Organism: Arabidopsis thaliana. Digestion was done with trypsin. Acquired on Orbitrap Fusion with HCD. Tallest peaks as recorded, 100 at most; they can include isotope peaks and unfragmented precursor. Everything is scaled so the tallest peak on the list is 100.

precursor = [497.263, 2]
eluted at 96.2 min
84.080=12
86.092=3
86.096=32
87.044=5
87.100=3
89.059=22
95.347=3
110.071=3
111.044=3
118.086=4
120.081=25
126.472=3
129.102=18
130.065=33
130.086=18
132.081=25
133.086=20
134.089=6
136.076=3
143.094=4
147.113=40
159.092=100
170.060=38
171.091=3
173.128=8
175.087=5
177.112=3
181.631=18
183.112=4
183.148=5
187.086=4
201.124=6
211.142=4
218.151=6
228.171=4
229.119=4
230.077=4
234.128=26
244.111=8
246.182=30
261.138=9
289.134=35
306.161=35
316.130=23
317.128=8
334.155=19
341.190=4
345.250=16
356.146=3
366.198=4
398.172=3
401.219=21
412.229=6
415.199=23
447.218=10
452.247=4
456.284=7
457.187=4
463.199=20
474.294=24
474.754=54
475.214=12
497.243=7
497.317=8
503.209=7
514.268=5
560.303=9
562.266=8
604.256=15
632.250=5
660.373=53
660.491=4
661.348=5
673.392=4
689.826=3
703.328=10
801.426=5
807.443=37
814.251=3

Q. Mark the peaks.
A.
84.080	imm. K-NH3
120.081	imm. F
129.102	y1-H2O
130.086	y1-NH3
147.113	y1
159.092	imm. W
228.171	y2-H2O
246.182	y2
306.161	a2
334.155	b2
345.250	y3
415.199	internal WEV
456.284	y4-H2O
463.199	internal FWE
474.294	y4
514.268	internal WEVV
562.266	internal FWEV
660.373	y5
807.443	y6

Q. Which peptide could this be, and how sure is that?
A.
1. WFWEVVK	firm